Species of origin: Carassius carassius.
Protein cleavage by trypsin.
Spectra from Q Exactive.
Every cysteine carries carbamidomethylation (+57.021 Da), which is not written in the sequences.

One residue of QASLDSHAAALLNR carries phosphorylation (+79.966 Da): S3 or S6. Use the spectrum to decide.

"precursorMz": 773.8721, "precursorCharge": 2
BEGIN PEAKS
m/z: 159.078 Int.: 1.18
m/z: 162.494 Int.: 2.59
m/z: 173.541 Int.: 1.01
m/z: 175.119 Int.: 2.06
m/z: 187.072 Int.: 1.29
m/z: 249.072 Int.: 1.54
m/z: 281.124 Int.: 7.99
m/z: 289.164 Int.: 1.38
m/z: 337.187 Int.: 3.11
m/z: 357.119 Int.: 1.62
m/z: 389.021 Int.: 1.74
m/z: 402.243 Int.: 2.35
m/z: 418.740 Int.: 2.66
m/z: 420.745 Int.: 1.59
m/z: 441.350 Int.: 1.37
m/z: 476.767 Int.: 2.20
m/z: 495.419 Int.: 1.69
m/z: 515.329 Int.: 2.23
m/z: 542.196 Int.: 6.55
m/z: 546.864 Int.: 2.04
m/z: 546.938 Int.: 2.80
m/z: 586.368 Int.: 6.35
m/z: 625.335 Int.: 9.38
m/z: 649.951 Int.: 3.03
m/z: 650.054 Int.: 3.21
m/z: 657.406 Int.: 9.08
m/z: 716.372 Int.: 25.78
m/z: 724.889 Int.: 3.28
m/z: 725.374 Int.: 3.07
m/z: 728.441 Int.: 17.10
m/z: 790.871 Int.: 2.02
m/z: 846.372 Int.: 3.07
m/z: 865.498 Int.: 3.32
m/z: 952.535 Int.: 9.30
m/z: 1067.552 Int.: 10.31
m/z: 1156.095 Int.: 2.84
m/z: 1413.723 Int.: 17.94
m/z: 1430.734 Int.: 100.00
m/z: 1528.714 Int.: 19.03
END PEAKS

Judged by y9^2+ at 476.767, y9 at 952.535 and y10 at 1067.552, the fit is to S3 and not to S6. The location is S3: QAS(ph)LDSHAAALLNR.

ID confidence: high, 99%
Interpreted peaks:
ion	m/z
y1	175.119
y2	289.164
y3	402.243
y9^2+	476.767
y4	515.329
y5	586.368
y12-H3PO4^2+	625.335
y6	657.406
precursor-H3PO4^2+	724.889
y7	728.441
y8	865.498
y9	952.535
y10	1067.552